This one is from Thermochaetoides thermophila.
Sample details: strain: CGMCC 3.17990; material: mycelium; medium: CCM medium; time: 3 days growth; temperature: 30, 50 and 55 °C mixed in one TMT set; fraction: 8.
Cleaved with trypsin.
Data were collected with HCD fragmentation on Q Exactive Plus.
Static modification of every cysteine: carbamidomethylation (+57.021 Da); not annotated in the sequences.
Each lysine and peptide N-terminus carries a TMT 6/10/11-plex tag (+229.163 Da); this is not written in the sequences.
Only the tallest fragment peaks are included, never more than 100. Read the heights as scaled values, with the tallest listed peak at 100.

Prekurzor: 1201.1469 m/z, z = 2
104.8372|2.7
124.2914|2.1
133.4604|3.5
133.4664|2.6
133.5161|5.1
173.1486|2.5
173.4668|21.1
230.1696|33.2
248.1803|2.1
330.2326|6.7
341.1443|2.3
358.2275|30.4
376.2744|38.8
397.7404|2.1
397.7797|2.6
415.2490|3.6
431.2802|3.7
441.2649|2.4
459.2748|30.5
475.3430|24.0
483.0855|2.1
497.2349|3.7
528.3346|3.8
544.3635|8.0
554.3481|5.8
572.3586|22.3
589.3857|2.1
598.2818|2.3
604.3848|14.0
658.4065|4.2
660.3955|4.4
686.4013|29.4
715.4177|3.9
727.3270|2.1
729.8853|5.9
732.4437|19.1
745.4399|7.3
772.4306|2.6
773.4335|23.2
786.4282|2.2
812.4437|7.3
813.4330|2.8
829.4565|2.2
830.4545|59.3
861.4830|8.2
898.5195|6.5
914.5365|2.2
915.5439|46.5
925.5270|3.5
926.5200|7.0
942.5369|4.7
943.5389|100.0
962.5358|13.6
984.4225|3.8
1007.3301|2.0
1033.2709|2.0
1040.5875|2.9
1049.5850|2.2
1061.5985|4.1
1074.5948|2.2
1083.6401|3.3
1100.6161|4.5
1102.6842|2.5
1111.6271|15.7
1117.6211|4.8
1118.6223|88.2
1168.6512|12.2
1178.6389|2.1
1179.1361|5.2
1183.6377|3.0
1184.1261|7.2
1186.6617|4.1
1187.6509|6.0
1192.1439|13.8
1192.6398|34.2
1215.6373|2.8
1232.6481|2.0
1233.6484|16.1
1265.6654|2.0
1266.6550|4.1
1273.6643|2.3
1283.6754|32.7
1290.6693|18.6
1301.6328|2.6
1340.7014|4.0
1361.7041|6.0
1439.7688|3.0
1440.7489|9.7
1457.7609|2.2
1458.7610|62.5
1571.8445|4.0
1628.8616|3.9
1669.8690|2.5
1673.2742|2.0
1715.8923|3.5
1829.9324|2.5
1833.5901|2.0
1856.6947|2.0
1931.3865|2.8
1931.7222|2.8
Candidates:
* QTINSGLPAGN[+0.9840]GVTEQEVK (confidence 0.99)
PTMs: deamidation on N11 | Precursor error: -4.6 ppm | Share of listed intensity explained: 86% | Cleavages seen: 18 of 18 | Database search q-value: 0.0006 | From protein: Chorismate synthase (CTHT_0015480, G0S202) | Residues: 407-425 | Protein's organism: Chaetomium thermophilum | Precursor neutral mass: 2400.279 Da
Fragment assignments:
* 230.1696 = whole tag
* 330.2326 = a1
* 341.1443 = int(PAGN[+0.9840])
* 358.2275 = b1
* 376.2744 = y1
* 431.2802 = a2
* 441.2649 = b2-H2O
* 459.2748 = b2
* 475.3430 = y2
* 497.2349 = int(PAGN[+0.9840]GV)
* 544.3635 = a3
* 554.3481 = b3-H2O
* 572.3586 = b3
* 604.3848 = y3
* 658.4065 = a4
* 686.4013 = b4
* 715.4177 = y4-NH3
* 729.8853 = y12++
* 732.4437 = y4
* 745.4399 = a5
* 773.4335 = b5
* 786.4282 = y13++
* 812.4437 = b6-H2O
* 813.4330 = b6-NH3
* 830.4545 = b6
* 861.4830 = y5
* 915.5439 = a7
* 925.5270 = b7-H2O
* 926.5200 = b7-NH3
* 943.5389 = b7
* 962.5358 = y6
* 1040.5875 = b8
* 1061.5985 = y7
* 1083.6401 = a9
* 1100.6161 = y8-H2O
* 1111.6271 = b9
* 1118.6223 = y8
* 1168.6512 = b10
* 1192.1439 = parent-H2O++
* 1192.6398 = parent-NH3++
* 1215.6373 = y9-H2O
* 1233.6484 = y9
* 1265.6654 = b11-H2O
* 1266.6550 = b11-NH3
* 1283.6754 = b11
* 1290.6693 = y10
* 1340.7014 = b12
* 1361.7041 = y11
* 1439.7688 = b13
* 1440.7489 = y12-H2O
* 1458.7610 = y12
* 1571.8445 = y13
* 1628.8616 = y14
* 1669.8690 = b15
* 1715.8923 = y15
* 1829.9324 = y16